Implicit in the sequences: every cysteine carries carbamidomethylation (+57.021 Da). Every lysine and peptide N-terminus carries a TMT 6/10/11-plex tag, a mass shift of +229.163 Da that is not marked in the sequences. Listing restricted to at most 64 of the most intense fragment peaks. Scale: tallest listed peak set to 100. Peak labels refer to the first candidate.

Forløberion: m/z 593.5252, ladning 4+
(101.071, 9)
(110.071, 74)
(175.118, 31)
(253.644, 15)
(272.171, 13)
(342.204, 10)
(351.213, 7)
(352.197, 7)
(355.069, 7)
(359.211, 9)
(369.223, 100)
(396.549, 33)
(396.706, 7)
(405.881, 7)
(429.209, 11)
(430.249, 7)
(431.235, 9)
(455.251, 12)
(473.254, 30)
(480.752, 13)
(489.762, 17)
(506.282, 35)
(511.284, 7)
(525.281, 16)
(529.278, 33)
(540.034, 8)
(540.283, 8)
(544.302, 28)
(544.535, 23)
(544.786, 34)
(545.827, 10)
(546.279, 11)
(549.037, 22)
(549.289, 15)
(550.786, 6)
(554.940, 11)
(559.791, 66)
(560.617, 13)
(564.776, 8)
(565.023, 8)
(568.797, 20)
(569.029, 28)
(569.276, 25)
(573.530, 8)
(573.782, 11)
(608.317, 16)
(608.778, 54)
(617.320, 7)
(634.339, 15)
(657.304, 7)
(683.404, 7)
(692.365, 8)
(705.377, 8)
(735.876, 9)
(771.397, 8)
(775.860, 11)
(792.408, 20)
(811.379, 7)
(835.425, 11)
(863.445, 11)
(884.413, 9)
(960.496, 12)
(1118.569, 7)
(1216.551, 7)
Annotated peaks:
175.12 y1
272.17 y2
369.22 y3
506.28 y4
253.64 y4++
634.34 y5
705.38 y6
792.41 y7
396.71 y7++
863.45 y8
960.50 y9
480.75 y9++
529.28 y10++
359.21 b1
430.25 b2
683.40 b4
342.20 b4++
455.25 b6++
351.21 y3-H2O
352.20 y3-NH3
489.76 b7-H3PO4++
525.28 b8-H3PO4++
1216.55 b9-H3PO4
608.78 b9-H3PO4++
657.30 b10-H3PO4++
884.41 b15-H3PO4++
569.03 precursor-H3PO4++++
101.07 immonium Q
110.07 immonium H
569.28 precursor-H3PO4++++ iso1
Putative peptide: EAPRPES[+79.9663]AS[+79.9663]PPASAQHPPR
Posterior probability: 99%
Formula: C92[13C]4H154N29[15N]O36P2
Calculated monoisotopic mass: 2370.0722 Da
Error: -0.2 ppm
Bond coverage: 14 of 18
Protein match: Serine/arginine-rich splicing factor 5 (srsf5b, Q6DHJ0)
Precursor neutral mass: 2370.072 Da
Residues whose order the peaks leave open: P3-R4, P5-E6, S7-S9

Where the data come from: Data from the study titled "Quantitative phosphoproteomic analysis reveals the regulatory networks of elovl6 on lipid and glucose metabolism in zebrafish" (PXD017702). The origin of the sample is Danio rerio. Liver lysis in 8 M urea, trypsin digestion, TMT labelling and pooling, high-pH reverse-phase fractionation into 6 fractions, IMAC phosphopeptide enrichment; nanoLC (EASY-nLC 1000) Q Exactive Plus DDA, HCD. Experimental condition: material: liver; extract: IMAC phosphopeptide enrichment; tmt mix: wild type and elovl6 knockout livers. Proteolytic enzyme: trypsin. Instrument: Q Exactive Plus, HCD.